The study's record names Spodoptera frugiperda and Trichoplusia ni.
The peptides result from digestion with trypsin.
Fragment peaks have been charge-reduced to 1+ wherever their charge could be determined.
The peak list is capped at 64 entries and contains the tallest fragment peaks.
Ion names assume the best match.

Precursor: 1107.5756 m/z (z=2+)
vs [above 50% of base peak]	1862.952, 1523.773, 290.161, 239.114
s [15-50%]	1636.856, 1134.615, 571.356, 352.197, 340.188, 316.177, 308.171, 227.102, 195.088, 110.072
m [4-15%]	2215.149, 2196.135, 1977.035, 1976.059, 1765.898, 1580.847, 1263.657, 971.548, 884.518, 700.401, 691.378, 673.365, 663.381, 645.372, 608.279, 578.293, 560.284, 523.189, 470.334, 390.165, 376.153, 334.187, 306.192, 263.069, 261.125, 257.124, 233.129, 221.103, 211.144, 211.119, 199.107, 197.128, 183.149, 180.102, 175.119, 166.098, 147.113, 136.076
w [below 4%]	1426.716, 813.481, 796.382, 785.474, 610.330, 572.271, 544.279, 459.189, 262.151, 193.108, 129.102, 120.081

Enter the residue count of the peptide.
It contains 19 residues.

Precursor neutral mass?
The neutral mass is 2213.137 Da, from (m/z − 1.00728) × 2.

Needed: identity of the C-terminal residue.
That is arginine (R).

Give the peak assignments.
y(1) +R at 175.119 | y(2) +S at 262.151 | y(5) +PVI at 571.356 | y(6) +E at 700.401 | y(7) +L at 813.481 | y(8) +A at 884.518 | y(9) +S at 971.548 | y(10) +Y at 1134.615 | y(11) +E at 1263.657 | y(12) +Y at 1426.716 | y(13) +P at 1523.773 | y(14) +L at 1636.856 | y(15) +E at 1765.898 | y(16) +P at 1862.952 | b(2) +HT at 239.114 | b(3) +L at 352.197 | b(5) +PE at 578.293 | b(6) +L at 691.378 | b(2)-H2O at 221.103 | b(3)-H2O at 334.187 | b(5)-H2O at 560.284 | b(6)-H2O at 673.365 | a(2) at 211.119 | a(6) at 663.381 | internal LP-CO at 183.149 | internal PV at 197.128 | internal PE-CO at 199.107 | internal LP at 211.144 | internal PE at 227.102 | internal PY-CO at 233.129 | internal PY at 261.125 | internal LPE at 340.188 | internal PYE at 390.165 | H immonium at 110.072 | Y immonium at 136.076

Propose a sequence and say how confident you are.
HTLPELPYEYSALEPVISR (0.99)

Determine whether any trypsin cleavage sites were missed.
Missed cleavages: none.

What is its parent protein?
Superoxide dismutase (LOC118271586, A0A9R0D7K3, Spodoptera frugiperda), residues 18 to 36; number of other genes with the same peptide: 1.

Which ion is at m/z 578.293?
At m/z 578.293: b(5), corresponding to the first 5 residues (HTLPE), charge 1+.

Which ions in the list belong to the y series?
y1, y2, y5, y6, y7, y8, y9, y10, y11, y12, y13, y14, y15 and y16.